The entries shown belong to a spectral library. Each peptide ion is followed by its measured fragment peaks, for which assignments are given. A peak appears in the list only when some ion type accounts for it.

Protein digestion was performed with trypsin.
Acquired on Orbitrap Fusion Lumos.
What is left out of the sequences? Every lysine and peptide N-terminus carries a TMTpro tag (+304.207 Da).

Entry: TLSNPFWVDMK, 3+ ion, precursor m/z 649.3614
159.091 305 imm. W
217.133 126 int. PF-CO
245.128 47 int. PF
305.214 42 intact tag
406.261 90 b1
431.208 23 int. PFW
451.320 331 y1
519.345 102 b2
582.360 252 y2
588.366 82 b3-H2O
606.378 108 b3
692.425 64 a4
697.387 371 y3
702.408 78 b4-H2O
720.420 999 b4
796.455 200 y4
817.474 38 b5
936.544 85 a6
947.513 19 b6-NH3
964.541 215 b6
982.536 77 y5
Estimated confidence: high